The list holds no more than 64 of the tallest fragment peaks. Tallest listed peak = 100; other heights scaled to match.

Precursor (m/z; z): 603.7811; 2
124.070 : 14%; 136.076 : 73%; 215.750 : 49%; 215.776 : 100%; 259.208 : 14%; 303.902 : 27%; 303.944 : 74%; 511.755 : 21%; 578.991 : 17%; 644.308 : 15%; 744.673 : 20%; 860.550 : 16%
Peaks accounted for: 136.08 = immonium Y; 644.31 = y5
Sequence: YNVADC[Carbamidomethyl]SHLK - uncertain, 60%
Measured neutral mass: 1205.548 Da

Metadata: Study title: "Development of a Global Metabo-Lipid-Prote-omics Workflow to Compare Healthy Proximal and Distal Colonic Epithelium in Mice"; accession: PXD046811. Origin (species): Mus musculus. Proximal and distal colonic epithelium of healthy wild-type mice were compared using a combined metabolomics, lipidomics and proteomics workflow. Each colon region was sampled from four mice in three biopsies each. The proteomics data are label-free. The sample: genotype: wild type; health: healthy. Enzymatic digestion was performed using trypsin. Acquisition: HCD on Q Exactive HF-X.